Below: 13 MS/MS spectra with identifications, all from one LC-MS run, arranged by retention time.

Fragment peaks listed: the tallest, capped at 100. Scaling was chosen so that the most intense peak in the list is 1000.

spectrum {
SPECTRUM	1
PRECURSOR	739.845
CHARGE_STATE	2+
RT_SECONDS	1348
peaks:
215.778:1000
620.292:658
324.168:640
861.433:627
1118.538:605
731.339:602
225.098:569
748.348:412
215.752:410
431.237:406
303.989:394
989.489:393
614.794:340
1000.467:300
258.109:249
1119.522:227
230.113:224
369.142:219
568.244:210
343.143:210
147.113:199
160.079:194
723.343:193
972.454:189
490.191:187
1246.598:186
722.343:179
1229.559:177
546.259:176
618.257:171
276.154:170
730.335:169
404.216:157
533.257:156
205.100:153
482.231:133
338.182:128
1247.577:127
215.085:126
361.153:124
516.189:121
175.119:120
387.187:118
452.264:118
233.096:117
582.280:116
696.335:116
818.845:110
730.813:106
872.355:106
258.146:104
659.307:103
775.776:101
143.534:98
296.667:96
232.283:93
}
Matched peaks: 147.113: y1; 205.100: a2; 215.085: b2-18; 230.113: internal-TQ; 233.096: b2; 258.109: internal-QE; 258.146: y2-18; 276.154: y2; 343.143: b3-18; 361.153: b3; 387.187: y3-17; 404.216: y3; 490.191: b4; 533.257: y4; 614.794: y10-18^2; 618.257: b5; 620.292: y5; 730.335: y6-18; 731.339: b6; 748.348: y6; 861.433: y7; 972.454: y8-17; 989.489: y8; 1118.538: y9; 1229.559: y10-17; 1246.598: y10
Sequence: MTQEQLQSEQEK - 99%
Chemical formula: C59H99N17O25S; Observed mass: 1477.675 Da

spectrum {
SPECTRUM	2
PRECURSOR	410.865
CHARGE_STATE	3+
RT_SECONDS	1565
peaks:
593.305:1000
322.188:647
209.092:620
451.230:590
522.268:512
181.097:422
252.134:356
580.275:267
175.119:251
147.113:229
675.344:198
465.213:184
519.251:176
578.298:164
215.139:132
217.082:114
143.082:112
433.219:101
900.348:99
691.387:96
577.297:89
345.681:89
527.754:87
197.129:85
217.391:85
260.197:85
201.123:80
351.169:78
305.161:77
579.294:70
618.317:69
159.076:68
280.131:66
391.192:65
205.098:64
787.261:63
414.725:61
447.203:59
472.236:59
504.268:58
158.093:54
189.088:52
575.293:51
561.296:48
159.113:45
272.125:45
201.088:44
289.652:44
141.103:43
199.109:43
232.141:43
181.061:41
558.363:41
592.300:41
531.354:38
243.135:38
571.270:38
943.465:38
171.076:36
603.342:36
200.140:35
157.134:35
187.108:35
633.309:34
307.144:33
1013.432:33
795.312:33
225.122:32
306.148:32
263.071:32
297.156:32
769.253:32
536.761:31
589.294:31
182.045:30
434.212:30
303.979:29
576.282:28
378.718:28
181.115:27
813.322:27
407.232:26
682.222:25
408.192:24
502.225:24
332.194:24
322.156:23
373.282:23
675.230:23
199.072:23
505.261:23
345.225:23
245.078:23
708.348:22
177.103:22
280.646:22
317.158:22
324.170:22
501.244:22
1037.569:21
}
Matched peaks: 147.113: y1; 159.076: b2; 260.197: y2; 373.282: y3; 414.725: y7^2; 472.236: y8^2; 527.754: y9-18^2; 531.354: y5; 536.761: y9^2; 571.270: y10-18^2; 580.275: y10^2; 682.222: b6-18; 691.387: y6; 769.253: b7-18; 787.261: b7; 943.465: y8
Sequence: ASEDHC[Carbamidomethyl]SALLK - 90%
Chemical formula: C50H83N15O19S; Observed mass: 1229.573 Da

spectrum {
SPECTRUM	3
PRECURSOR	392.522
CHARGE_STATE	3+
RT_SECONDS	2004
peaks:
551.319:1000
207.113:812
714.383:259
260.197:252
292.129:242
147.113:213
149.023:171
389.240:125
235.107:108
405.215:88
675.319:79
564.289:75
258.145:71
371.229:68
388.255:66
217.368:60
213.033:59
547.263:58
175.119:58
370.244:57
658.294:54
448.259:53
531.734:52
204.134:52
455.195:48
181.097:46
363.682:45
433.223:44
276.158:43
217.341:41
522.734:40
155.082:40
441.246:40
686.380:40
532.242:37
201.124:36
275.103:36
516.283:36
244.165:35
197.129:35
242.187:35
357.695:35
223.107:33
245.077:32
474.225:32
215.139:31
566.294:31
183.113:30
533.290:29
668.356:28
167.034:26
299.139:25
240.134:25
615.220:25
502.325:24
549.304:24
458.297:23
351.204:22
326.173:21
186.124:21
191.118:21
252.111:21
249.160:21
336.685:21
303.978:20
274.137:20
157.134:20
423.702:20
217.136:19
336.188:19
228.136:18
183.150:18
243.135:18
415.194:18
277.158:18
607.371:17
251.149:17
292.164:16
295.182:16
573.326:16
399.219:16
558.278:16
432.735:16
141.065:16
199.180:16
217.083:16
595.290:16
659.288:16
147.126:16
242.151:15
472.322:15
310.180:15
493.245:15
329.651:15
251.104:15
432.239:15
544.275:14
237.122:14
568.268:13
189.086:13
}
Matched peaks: 147.113: y1; 186.124: y2-18; 201.124: a2; 204.134: y2; 351.204: y3; 415.194: y7-17^2; 423.702: y7^2; 448.259: y4; 474.225: y8^2; 522.734: y9-18^2; 531.734: y9^2; 549.304: y5; 668.356: y6-18
Sequence: IDTC[Carbamidomethyl]HTPFGK - 90%
Chemical formula: C51H78N14O16S; Observed mass: 1174.544 Da

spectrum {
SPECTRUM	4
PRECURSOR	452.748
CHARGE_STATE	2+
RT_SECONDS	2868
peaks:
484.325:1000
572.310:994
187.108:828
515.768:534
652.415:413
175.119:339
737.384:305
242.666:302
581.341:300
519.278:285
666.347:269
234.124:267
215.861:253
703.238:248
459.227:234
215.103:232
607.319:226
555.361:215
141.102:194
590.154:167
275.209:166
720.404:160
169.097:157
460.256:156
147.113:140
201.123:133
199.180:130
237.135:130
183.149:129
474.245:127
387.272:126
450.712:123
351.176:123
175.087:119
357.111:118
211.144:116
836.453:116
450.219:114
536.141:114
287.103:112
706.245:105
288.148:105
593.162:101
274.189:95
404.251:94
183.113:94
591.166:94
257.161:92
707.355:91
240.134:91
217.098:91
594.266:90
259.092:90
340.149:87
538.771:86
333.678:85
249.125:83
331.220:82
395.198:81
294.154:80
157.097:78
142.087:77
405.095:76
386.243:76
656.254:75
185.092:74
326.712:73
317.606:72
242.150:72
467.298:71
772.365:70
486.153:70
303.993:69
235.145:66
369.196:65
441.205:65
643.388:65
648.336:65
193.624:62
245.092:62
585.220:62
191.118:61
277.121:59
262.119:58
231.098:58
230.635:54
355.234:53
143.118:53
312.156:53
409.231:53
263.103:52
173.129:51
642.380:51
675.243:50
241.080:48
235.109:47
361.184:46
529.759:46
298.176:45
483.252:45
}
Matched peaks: 157.097: a2; 175.119: y1; 185.092: b2; 298.176: b3; 361.184: y3; 409.231: y7^2; 460.256: y4; 607.319: y5; 720.404: y6
Sequence: SPLFVGER - 90%
Chemical formula: C41H65N11O12; Observed mass: 903.481 Da

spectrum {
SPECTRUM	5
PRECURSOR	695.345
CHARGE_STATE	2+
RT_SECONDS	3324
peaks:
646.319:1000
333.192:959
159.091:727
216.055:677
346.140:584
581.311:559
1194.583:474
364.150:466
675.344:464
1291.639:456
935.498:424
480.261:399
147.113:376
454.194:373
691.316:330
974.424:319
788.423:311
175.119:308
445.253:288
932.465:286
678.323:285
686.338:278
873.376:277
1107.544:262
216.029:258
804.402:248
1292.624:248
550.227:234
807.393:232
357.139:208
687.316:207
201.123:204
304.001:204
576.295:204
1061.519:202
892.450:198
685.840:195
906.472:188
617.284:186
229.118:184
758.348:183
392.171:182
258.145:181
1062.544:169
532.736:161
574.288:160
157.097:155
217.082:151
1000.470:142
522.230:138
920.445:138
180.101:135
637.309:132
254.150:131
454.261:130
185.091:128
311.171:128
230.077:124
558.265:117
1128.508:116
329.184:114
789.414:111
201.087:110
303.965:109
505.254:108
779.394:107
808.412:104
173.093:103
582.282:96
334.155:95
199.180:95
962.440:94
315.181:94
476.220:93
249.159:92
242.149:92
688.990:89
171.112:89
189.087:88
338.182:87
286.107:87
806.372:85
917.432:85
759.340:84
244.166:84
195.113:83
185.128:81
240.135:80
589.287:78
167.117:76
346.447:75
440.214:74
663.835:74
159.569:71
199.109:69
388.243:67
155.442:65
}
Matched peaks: 157.097: b2; 175.119: y1; 240.135: b3-18; 258.145: b3; 311.171: b4-18; 329.184: b4; 392.171: y3; 440.214: b5-18; 505.254: y4; 558.265: y10-17^2; 576.295: y5; 686.338: precursor-18^2; 691.316: y6; 804.402: y7; 932.465: y8; 1061.519: y9
Sequence: GVTAEQLDALGC[Carbamidomethyl]R - 90%
Chemical formula: C56H96N18O21S; Observed mass: 1388.675 Da

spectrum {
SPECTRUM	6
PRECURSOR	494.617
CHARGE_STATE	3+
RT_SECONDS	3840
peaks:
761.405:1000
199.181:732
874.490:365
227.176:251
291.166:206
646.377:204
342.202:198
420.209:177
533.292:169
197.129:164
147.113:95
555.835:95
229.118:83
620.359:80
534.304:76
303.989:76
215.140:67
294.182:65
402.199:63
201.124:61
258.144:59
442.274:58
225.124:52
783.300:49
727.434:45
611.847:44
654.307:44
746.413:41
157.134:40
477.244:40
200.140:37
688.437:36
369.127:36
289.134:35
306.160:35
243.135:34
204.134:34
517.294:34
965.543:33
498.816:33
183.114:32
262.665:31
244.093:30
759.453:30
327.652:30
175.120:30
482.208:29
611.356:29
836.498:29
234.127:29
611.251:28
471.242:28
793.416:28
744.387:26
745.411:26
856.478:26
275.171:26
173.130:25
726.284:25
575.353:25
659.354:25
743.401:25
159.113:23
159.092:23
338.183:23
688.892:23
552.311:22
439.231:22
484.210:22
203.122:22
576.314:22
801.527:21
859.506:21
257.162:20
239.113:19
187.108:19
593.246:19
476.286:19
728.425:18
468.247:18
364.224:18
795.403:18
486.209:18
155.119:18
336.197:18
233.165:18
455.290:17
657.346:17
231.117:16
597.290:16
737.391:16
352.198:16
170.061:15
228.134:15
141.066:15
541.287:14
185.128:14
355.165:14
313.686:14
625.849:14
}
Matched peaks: 147.113: y1; 215.140: a2; 225.124: b2-18; 243.135: b2; 257.162: y2-18; 258.144: y2-17; 275.171: y2; 364.224: y6^2; 442.274: y7^2; 498.816: y8^2; 517.294: y4; 555.835: y9^2; 611.356: y10-18^2; 611.847: y10-17^2; 620.359: y10^2; 659.354: b11-18^2; 727.434: y6; 737.391: b6-18; 965.543: b8
Sequence: ELENLRPLLEQK - 90%
Chemical formula: C65H112N18O21; Observed mass: 1480.829 Da
Probably co-isolated: ILDLIESGK/2 at m/z 494.29, with 204.134: y2; 227.176: b2; 291.166: y3; 342.202: b3; 420.209: y4; 455.290: b4; 533.292: y5; 646.377: y6; 761.405: y7; 874.490: y8

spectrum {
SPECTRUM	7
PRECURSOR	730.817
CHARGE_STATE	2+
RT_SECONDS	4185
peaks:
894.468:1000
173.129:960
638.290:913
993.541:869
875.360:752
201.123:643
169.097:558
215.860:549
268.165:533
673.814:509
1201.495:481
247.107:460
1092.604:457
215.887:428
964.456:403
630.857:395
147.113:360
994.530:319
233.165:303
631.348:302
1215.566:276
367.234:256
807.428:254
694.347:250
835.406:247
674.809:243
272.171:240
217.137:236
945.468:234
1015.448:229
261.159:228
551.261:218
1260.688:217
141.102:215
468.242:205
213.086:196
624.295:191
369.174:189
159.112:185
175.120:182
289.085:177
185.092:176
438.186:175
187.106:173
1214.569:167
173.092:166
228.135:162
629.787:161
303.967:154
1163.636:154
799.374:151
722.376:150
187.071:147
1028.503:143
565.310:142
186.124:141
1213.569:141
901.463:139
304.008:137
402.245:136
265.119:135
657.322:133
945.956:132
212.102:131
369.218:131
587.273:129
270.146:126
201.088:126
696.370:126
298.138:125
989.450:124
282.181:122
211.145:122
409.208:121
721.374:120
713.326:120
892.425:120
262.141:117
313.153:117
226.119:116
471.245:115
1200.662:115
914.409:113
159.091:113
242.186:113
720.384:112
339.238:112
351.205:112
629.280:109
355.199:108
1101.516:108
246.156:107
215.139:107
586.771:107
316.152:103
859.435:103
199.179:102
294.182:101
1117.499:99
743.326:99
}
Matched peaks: 159.091: imm(W); 175.120: y1; 272.171: y2; 289.085: b2; 409.208: y6-18^2; 551.261: y8^2; 586.771: y9^2; 587.273: y9^2 M+1; 720.384: y5; 835.406: y6; 964.456: y7; 1101.516: y8
Sequence: [Acetyl]-MDAHEDYVWPR - 90%
Chemical formula: C65H89N17O20S; Observed mass: 1459.619 Da

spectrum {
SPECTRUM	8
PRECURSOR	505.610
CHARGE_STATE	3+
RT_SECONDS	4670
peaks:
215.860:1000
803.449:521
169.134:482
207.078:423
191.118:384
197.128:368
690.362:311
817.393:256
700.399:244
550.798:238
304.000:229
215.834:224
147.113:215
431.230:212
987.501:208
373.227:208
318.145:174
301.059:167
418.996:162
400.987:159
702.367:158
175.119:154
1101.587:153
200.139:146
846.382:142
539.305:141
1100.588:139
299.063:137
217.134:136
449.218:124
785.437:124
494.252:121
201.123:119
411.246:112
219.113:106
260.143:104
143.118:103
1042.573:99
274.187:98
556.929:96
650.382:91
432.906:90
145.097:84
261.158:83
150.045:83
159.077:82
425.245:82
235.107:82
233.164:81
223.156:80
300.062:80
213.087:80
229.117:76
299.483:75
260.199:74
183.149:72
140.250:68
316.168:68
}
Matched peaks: 175.119: y1; 191.118: a2; 219.113: b2; 274.187: y2; 316.168: b3; 411.246: y3; 432.906: y11^3; 494.252: y8^2; 539.305: y4; 550.798: y9^2; 702.367: y5; 817.393: y6; 987.501: y8; 1100.588: y9; 1101.587: y9 M+1
Sequence: AFPVLGIDYQHVR - 99%
Chemical formula: C71H107N19O18; Observed mass: 1513.808 Da

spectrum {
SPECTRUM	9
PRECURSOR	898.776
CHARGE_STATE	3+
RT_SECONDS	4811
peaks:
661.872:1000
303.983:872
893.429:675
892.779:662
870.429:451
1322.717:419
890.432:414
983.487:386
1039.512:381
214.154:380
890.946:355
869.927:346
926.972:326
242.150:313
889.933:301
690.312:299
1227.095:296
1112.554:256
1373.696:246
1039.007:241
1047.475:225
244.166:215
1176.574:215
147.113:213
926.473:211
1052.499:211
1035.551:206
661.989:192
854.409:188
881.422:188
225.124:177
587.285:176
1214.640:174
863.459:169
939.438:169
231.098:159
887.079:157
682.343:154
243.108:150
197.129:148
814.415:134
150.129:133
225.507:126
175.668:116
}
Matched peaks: 147.113: y1; 214.154: a2; 225.124: b2-17; 242.150: b2; 587.285: y10-17^2; 869.927: y15^2; 870.429: y15^2 M+1; 892.779: precursor-18^3; 926.473: y16^2; 926.972: y16^2 M+1; 939.438: b8-17; 983.487: y17^2; 1039.007: y18-17^2; 1039.512: y18-17^2 M+1; 1176.574: y20^2; 1227.095: y21^2
Sequence: QLTEEQNILNSSFQHAAHQLEEK - 90%
Chemical formula: C115H180N34O41; Observed mass: 2693.306 Da

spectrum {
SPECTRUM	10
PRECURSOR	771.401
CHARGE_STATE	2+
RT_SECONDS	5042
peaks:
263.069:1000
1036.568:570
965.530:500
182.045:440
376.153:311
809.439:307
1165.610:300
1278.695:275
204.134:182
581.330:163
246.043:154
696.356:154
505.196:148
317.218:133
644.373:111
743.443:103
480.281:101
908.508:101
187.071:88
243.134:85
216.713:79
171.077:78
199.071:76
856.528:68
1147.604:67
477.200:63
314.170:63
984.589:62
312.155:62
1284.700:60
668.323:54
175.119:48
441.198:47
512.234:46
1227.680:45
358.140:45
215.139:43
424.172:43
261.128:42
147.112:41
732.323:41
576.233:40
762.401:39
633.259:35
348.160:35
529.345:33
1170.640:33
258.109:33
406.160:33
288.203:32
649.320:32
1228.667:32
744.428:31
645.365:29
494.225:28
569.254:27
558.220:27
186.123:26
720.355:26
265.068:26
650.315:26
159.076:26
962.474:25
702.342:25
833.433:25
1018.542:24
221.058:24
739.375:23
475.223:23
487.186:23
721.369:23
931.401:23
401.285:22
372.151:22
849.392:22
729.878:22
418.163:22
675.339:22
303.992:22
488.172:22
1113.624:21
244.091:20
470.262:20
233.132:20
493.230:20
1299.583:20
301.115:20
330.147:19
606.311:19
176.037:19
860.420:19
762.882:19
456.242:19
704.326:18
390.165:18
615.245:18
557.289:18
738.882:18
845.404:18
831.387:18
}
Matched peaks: 159.076: a2; 175.119: y1; 187.071: b2; 258.109: b3; 288.203: y2; 372.151: b5; 401.285: y3; 529.345: y4; 558.220: b7; 644.373: y5; 743.443: y6; 762.401: precursor-18^2; 762.882: precursor-17^2; 856.528: y7; 984.589: y8; 1113.624: y9; 1170.640: y10; 1227.680: y11; 1284.700: y12
Sequence: DAAGGGEQLVDQLIR - 90%
Chemical formula: C64H108N20O24; Observed mass: 1540.787 Da

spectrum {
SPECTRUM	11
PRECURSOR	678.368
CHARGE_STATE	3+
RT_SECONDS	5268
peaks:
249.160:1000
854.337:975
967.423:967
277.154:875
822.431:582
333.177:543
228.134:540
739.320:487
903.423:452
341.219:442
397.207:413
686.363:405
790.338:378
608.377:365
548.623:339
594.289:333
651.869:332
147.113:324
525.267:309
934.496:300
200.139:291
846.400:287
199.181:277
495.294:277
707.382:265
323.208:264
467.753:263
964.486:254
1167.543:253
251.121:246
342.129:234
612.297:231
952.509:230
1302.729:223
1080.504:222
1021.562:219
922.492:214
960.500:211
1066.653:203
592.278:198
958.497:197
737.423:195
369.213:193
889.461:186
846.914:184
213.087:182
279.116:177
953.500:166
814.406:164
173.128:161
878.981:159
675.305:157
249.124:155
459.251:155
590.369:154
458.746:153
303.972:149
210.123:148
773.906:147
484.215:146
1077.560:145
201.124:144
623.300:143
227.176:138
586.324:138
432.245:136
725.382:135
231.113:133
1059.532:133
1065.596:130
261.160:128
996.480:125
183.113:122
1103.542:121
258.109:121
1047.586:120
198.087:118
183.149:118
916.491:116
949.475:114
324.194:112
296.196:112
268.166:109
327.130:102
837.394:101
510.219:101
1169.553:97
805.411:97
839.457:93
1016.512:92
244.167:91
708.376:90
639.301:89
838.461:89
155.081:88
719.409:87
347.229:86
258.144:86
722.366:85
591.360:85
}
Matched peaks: 147.113: y1; 200.139: y2-18; 201.124: y2-17; 249.160: a2; 277.154: b2; 342.129: internal-PDE; 510.219: internal-PDEPA; 548.623: y15^3; 623.300: internal-PDEPAI; 651.869: y12^2; 686.363: y6; 707.382: y13-18^2; 773.906: y14^2; 822.431: y15^2; 878.981: y16^2; 922.492: y8; 1021.562: y9; 1302.729: y12
Sequence: YILPDEPAIVVHPNWAAK - 90%
Chemical formula: C97H145N23O25; Observed mass: 2032.082 Da
Probably co-isolated: QVIPGLEQSLLDM[Oxidation]C[Carbamidomethyl]VGEK/3 at m/z 678.01, with 228.134: b2; 333.177: y3; 341.219: b3; 432.245: y4; 495.294: b5; 592.278: y5; 608.377: b6; 737.423: b7; 854.337: y7; 952.509: b9; 967.423: y8; 1065.596: b10; 1080.504: y9; 1167.543: y10

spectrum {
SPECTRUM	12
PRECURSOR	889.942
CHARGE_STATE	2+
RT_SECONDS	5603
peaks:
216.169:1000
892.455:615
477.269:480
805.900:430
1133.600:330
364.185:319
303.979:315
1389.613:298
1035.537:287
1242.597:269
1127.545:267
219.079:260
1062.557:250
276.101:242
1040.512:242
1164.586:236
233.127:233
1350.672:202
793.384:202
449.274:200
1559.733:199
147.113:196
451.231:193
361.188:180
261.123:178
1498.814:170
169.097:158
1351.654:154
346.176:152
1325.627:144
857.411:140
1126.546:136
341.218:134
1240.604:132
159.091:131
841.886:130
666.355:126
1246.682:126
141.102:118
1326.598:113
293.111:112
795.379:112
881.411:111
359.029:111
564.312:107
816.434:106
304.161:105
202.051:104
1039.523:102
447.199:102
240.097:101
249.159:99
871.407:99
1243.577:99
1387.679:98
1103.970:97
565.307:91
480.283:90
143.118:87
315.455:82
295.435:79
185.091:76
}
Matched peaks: 147.113: y1; 159.091: imm(W); 219.079: b2; 480.283: y4; 666.355: y5; 892.455: y7; 1062.557: y9; 1133.600: y10; 1246.682: y11
Sequence: AM[Oxidation]QDALAGLPEWYGIK - 99%
Chemical formula: C81H123N19O24S; Observed mass: 1777.869 Da

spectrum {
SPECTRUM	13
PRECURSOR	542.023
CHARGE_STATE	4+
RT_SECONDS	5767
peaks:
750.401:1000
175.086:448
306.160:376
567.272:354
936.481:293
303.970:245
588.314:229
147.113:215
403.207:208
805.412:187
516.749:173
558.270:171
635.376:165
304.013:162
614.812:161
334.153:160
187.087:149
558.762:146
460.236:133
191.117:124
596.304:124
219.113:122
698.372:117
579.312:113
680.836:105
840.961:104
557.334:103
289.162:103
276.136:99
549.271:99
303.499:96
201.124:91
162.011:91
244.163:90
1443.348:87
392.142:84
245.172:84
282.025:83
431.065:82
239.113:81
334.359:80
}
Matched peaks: 147.113: y1; 239.113: b2; 403.207: y7^2; 460.236: y8^2; 516.749: b8^2; 558.270: b9-18^2; 558.762: b9-17^2; 567.272: b9^2; 579.312: y5; 614.812: b10-18^2; 680.836: b11^2; 805.412: y7
Sequence: HTDLDRFFTINPEDGFIK - 90%
Chemical formula: C99H145N25O30; Observed mass: 2164.063 Da

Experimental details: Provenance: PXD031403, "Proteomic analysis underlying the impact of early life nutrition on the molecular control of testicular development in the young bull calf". The sample was obtained from Bos taurus. Experimental condition: material: testes parenchyma. Cleavage enzyme: trypsin. The measurements used Q Exactive as the mass spectrometer and HCD for fragmentation.